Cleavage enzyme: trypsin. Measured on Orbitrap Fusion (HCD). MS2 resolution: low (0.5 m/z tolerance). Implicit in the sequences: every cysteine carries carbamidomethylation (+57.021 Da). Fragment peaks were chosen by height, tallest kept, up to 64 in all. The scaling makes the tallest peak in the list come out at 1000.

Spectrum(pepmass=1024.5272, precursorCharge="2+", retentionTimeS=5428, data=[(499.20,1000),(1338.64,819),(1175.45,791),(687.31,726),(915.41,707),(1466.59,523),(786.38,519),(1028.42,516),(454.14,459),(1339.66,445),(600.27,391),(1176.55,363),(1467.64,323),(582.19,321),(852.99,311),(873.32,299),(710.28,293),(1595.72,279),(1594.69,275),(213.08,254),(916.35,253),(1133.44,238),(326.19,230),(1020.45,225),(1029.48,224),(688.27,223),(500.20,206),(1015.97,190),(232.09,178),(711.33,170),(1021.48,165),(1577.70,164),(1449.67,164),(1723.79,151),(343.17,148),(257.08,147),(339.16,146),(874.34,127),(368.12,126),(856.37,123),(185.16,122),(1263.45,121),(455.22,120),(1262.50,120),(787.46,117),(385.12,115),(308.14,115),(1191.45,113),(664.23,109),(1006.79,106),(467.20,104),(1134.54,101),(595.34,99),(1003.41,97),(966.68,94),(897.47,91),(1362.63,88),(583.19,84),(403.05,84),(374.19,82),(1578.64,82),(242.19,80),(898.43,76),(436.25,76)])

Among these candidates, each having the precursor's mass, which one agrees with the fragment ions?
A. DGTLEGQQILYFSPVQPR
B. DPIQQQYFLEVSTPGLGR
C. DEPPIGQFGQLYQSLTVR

Option B. Count of matched b and y ions: 2 for A, 21 for B and 2 for C.

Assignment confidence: 99%
Fragment ions:
499.20 y5
1338.64 y12
1175.45 y11
687.31 y7
915.41 y9
1466.59 y13
786.38 y8
1028.42 y10
454.14 b4
1339.66 y12 isotope
600.27 y6
1176.55 y11 isotope
1467.64 y13 isotope
582.19 b5
852.99 y15-H2O(2+)
873.32 b7
710.28 b6
1595.72 y14 isotope
1594.69 y14
213.08 b2
916.35 y9 isotope
1133.44 b9
326.19 b3
1020.45 b8
1029.48 y10 isotope
688.27 y7 isotope
500.20 y5 isotope
232.09 y2
711.33 b6 isotope
1021.48 b8 isotope
1577.70 y14-NH3
1449.67 y13-NH3
874.34 b7 isotope
856.37 b7-NH3
185.16 a2
455.22 b4 isotope
1262.50 b10
787.46 y8 isotope
385.12 y4-NH3
308.14 b3-H2O
1134.54 b9 isotope
1003.41 b8-NH3
897.47 y9-H2O
1578.64 y14-NH3 isotope
436.25 b4-H2O